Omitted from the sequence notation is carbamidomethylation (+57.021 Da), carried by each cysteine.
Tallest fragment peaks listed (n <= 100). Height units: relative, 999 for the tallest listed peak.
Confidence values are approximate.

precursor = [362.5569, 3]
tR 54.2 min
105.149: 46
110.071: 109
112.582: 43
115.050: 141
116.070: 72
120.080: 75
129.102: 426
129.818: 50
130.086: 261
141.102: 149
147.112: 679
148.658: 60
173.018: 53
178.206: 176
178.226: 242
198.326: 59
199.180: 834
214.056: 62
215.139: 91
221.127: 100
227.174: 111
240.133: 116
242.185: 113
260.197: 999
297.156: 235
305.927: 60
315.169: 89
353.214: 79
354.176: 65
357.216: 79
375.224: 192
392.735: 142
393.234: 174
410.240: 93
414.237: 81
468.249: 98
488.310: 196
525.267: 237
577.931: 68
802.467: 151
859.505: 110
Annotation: 260.20 -> y(2)+; 199.18 -> a(2)+; 147.11 -> y(1)+; 129.10 -> y(1)-H2O+; 130.09 -> y(1)-NH3+; 488.31 -> y(4)+; 375.22 -> y(3)+; 242.19 -> y(2)-H2O+; 227.17 -> b(2)+; 859.51 -> y(6)+; 357.22 -> y(3)-H2O+
Candidate sequences:
1. LIEK[GG]LDIK: 0.99
Modified residues: a diglycine remnant of ubiquitin on K4; Explained intensity: 55%; Bonds covered: 5 of 7; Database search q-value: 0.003; Protein: Elongation factor 2 (EEF2, P13639); Protein's organism: Homo sapiens; Observed mass: 1084.649 Da; Order taken from the database: E3-K4

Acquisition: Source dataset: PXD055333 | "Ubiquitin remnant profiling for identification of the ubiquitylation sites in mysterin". Sample: Homo sapiens. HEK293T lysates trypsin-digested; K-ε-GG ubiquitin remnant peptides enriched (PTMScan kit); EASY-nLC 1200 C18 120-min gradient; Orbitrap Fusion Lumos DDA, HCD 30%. Recorded for this sample: strain: HEK293T; material: cells; genotype: mysterin wild type overexpression; extract: K-ε-GG ubiquitin remnant peptide enrichment. The digest was prepared with trypsin. The instrument in this experiment was Orbitrap Fusion Lumos; ions were fragmented by HCD.